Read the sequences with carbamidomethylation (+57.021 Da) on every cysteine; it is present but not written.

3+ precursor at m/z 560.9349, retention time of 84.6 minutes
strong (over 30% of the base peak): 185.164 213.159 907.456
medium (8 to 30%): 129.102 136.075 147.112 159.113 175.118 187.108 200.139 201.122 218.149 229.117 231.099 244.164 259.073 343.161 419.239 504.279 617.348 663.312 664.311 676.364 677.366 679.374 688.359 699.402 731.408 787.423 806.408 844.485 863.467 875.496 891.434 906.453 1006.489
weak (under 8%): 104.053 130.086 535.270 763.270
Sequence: CGGNYAASLVAQAEAAK [90%]
Modifications: only the fixed ones
Molecular formula: C70H113N21O25S
Bonds covered: 4 of 16
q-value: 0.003
Neutral mass: 1679.783 Da
Order taken from the database: C1-L9, A11-A15
Fragment matches:
y7 688.36
y2-NH3 201.12
y1-H2O 129.10
y1 147.11
y8 787.42
immonium Y 136.08
y2 218.15
y2-H2O 200.14
b8-H2O 763.27
y1-NH3 130.09

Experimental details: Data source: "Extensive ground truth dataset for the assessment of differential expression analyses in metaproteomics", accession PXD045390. Proteins were proteolysed with trypsin. Acquisition details: instrument Orbitrap Exploris 480, fragmentation HCD.